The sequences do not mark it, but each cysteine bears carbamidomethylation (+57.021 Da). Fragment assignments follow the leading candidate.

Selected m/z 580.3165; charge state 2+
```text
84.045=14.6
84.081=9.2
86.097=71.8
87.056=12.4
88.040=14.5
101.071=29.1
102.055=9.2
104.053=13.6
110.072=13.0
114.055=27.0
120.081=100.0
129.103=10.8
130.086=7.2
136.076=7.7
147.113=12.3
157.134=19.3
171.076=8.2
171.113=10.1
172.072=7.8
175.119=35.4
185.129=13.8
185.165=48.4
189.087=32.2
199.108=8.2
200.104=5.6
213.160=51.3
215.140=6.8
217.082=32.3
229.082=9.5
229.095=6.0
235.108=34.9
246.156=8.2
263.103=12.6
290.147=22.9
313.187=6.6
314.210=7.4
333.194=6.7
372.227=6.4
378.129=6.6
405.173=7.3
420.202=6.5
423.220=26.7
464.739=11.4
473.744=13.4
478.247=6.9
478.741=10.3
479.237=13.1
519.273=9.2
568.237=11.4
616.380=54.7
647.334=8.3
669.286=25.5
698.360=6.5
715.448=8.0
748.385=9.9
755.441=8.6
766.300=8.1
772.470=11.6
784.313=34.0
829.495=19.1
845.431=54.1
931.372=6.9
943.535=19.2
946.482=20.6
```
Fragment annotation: y1+ at 175.12, y2+ at 246.16, y6+ at 616.38, y7+ at 715.45, y8+ at 772.47, y9+ at 829.50, y10+ at 943.54, b2+ at 217.08, y8-NH3+ at 755.44, a2+ at 189.09, int(NGG) at 229.10, int(SLL) at 314.21, immonium E-H2O at 84.05, immonium L/I at 86.10, immonium N at 87.06, immonium E at 102.06
Ranked matches:
- SENGGVGSLLAR [90%]
PTMs: none; Error: +16.5 ppm; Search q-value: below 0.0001; Organism: Mus musculus; Measured neutral mass: 1158.618 Da; Residues the ladder does not order: S1-E2, G7-L10

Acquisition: The sample material stems from Mus musculus. Sample conditions: material: brain tryptic digest; dose: 100 ng peptide injected. Digest: trypsin. Instrument: Q Exactive; fragmentation: HCD.